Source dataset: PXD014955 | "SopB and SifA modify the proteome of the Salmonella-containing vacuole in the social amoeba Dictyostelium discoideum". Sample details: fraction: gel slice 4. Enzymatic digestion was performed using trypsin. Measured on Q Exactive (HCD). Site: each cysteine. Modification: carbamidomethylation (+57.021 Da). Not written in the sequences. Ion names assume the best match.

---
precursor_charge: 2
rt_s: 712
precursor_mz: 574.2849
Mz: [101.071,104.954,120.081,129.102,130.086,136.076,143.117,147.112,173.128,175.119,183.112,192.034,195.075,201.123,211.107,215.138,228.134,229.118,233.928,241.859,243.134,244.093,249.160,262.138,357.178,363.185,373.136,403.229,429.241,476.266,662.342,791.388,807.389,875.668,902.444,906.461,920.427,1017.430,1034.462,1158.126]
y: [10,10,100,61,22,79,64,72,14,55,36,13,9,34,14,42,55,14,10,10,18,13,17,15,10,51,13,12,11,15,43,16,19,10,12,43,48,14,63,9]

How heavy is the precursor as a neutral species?
1146.555 Da, found by subtracting 1.00728 from the m/z and multiplying the difference by 2.

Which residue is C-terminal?
Lysine, K.

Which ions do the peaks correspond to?
129.102  y1-H2O
130.086  y1-NH3
147.112  y1
211.107  b2-NH3
228.134  b2
262.138  y2
357.178  b3
363.185  y3
373.136  int(NEE)
476.266  y4
662.342  y5
791.388  y6
920.427  y7
1017.430  y8-NH3
1034.462  y8

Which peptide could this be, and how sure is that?
INEEWITDK
Estimated probability: 0.99